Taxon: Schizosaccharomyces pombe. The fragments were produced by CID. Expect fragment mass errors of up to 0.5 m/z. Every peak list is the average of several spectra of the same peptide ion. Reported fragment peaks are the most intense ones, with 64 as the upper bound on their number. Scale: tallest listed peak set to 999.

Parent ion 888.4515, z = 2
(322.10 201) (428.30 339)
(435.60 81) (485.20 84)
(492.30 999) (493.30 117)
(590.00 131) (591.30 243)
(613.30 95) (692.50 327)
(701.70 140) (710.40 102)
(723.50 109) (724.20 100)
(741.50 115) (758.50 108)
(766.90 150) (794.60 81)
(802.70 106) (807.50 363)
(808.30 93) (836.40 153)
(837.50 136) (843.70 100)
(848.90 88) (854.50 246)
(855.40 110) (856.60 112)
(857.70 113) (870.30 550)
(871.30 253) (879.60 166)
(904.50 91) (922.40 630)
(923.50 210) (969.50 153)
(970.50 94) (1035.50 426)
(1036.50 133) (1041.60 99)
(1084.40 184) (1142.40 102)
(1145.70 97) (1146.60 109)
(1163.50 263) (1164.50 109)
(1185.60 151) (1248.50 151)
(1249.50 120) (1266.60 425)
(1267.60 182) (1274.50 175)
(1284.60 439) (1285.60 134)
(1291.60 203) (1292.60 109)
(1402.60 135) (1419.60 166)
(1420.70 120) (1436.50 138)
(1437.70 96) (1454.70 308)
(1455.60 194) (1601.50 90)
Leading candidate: TAAIQQQIDDTVGIM[Oxidation]R (prob. 0.99)
PTMs: oxidation on M15 | Monoisotopic mass: 1774.8883 Da | Explained intensity: 66% | Bonds covered: 11 of 15 | Organism: Schizosaccharomyces pombe | Order taken from the database: T1-A3, G13-I14, M15-R16
Peaks accounted for: 492.30 y4; 922.40 y8; 1284.60 b12; 1035.50 y9; 1266.60 b12-H2O; 807.50 y7; 692.50 y6; 1454.70 b14; 1163.50 y10; 854.50 b8; 591.30 y5; 923.50 y8 M+1; 1291.60 y11; 322.10 y2; 1455.60 b14 M+1; 1084.40 b10; 1419.60 y12; 879.60 precursor-H2O²⁺; 836.40 b8-H2O; 969.50 b9; 1185.60 b11; 766.90 y13²⁺; 1402.60 y12-NH3; 1285.60 b12 M+1; 1036.50 y9 M+1; 1420.70 y12 M+1; 493.30 y4 M+1; 741.50 b7; 855.40 b8 M+1; 1164.50 y10 M+1; 1292.60 y11 M+1; 710.40 y12²⁺; 613.30 b6; 970.50 b9 M+1; 485.20 b5